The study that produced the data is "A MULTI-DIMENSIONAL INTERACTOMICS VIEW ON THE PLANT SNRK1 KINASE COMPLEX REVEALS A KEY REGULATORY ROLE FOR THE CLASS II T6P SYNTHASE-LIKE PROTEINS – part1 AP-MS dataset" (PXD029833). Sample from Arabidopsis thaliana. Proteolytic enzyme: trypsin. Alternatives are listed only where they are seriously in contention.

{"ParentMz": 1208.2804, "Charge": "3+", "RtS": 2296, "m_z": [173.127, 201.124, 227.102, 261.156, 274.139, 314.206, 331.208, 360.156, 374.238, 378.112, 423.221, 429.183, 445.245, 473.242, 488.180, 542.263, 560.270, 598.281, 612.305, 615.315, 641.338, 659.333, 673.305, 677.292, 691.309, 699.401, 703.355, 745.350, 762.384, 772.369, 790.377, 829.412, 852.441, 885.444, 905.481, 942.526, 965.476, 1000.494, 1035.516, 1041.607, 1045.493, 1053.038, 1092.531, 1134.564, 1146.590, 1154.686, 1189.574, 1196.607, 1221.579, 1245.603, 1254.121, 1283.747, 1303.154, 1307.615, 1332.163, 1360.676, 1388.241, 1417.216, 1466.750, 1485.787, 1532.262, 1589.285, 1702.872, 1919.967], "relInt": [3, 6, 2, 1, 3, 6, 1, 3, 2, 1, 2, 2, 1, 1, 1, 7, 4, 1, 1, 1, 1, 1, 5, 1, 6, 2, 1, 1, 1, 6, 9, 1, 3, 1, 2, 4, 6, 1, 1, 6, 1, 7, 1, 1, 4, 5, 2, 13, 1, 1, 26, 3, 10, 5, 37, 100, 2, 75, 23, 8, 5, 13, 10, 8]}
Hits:
#1 SLLMDMVLGGVDTSVNASEFAMAEIVSRPEVLNK, near certain, 99%
Modifications: none; Chemical formula: C156H260N40O52S3; Calculated monoisotopic mass: 3621.8092 Da; Error: +2.8 ppm; Matched intensity: 85%; Cleavages seen: 21 of 33; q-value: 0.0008; Neutral mass: 3621.819 Da; Order not fixed by the main ion series: S1-L2, G10-V11, T13-V15, N16-A17, S18-E19, F20-A21, M22-A23, S27-R28, P29-V31, N33-K34
Fragment ions: 173.127 -> a2; 201.124 -> b2; 227.102 -> internal PE; 261.156 -> y2; 314.206 -> b3; 360.156 -> internal LMD; 374.238 -> y3; 378.112 -> internal MDM; 445.245 -> b4; 473.242 -> internal LLMD; 542.263 -> b5-H2O; 560.270 -> b5; 673.305 -> b6-H2O; 691.309 -> b6; 699.401 -> y6; 762.384 -> a7; 772.369 -> b7-H2O; 790.377 -> b7; 852.441 -> y15++; 885.444 -> b8-H2O; 942.526 -> y8; 1041.607 -> y9; 1053.038 -> y19++; 1154.686 -> y10; 1196.607 -> y22++; 1245.603 -> y23-NH3++; 1254.121 -> y23++; 1283.747 -> y11; 1332.163 -> y25++; 1360.676 -> y26++; 1417.216 -> y27++; 1466.750 -> y28++; 1485.787 -> y13; 1532.262 -> y29++; 1702.872 -> y32-H2O++; 1919.967 -> y17